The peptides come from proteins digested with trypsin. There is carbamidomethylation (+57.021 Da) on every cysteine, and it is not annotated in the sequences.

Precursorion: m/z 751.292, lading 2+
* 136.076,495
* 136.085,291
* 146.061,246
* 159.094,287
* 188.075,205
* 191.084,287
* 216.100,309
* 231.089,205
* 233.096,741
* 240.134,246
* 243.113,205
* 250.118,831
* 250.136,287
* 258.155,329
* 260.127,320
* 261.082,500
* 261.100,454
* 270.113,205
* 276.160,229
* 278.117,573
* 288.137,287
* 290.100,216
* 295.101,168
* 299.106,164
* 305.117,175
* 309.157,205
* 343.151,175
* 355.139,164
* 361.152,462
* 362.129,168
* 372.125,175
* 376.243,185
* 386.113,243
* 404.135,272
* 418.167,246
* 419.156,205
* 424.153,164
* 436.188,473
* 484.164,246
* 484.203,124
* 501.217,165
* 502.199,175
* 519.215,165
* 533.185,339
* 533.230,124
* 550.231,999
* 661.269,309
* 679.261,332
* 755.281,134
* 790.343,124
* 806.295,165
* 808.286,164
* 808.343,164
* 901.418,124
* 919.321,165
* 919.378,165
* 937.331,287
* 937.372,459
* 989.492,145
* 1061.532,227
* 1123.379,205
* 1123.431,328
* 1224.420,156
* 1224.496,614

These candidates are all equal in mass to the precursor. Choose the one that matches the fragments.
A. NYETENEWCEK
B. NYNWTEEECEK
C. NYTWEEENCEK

Pick C, NYTWEEENCEK. A count of matched b and y ions gives 4 for A, 5 for B and 8 for C.

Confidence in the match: confident
Ion assignments:
| m/z | ion |
|---|---|
| 136.076 | imm Y |
| 159.094 | imm W |
| 250.118 | a2 |
| 276.160 | y2 |
| 278.117 | b2 |
| 361.152 | b3-H2O |
| 362.129 | b3-NH3 |
| 419.156 | y3-NH3 |
| 436.188 | y3 |
| 550.231 | y4 |
| 661.269 | y5-H2O |
| 679.261 | y5 |
| 806.295 | b6-NH3 |
| 937.372 | y7 |
| 1123.431 | y8 |
| 1224.496 | y9 |